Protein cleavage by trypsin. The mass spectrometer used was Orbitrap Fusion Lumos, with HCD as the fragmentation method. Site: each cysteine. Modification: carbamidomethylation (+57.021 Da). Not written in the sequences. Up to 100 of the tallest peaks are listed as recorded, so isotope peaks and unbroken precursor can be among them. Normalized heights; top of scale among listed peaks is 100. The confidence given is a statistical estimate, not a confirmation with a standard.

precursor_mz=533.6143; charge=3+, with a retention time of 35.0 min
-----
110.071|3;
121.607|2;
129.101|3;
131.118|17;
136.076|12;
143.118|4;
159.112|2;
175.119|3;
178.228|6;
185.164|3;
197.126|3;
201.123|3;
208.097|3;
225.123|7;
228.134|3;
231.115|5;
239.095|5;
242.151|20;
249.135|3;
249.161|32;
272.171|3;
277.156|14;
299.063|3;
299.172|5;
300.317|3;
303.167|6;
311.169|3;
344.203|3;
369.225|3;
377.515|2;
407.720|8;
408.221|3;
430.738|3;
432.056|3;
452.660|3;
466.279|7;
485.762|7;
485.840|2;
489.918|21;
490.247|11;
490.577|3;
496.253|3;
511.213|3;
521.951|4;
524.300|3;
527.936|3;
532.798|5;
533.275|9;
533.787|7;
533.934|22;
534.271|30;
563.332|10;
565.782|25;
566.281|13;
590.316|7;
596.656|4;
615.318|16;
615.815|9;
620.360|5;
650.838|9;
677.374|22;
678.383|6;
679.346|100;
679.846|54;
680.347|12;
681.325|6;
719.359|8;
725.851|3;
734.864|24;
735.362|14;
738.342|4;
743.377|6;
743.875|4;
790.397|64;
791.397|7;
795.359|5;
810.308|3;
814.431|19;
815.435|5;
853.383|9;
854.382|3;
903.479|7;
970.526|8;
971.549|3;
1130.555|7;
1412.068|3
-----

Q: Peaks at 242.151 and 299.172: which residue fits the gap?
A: gap=57.021; residue=glycine (G); residue mass=57.021

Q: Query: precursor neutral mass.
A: 1597.821 Da, i.e. (m/z − 1.00728) × 3.

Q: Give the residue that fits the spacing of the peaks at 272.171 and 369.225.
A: Subtraction gives 97.054, which matches the residue mass of proline (P) (97.053).

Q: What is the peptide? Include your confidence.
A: LQGAVCGVHGGPPPPR (confident, 99%)

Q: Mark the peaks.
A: imm. H 110.071; y1 175.119; b2-17 225.123; internal GAV 228.134; b2 242.151; y2 272.171; b3 299.172; y3 369.225; y8^2+ 407.720; y8^2+ M+1 408.221; y4 466.279; y10^2+ 485.762; b10^2+ 490.247; p-17^3+ 527.936; y5 563.332; y11^2+ 565.782; y11^2+ M+1 566.281; y12^2+ 615.318; y12^2+ M+1 615.815; y6 620.360; y13^2+ 650.838; y7 677.374; y7 M+1 678.383; y14^2+ 679.346; y14^2+ M+1 679.846; y14^2+ M+2 680.347; y15-17^2+ 734.864; y15-17^2+ M+1 735.362; y15^2+ 743.377; y15^2+ M+1 743.875; y8 814.431; y8 M+1 815.435; y10 970.526; y11 1130.555
Likely also present: YLAEVASGEK, charge 2, m/z 533.78; its peaks: b2 277.156; y6 590.316; y7 719.359; y8 790.397; b8 791.397; y9 903.479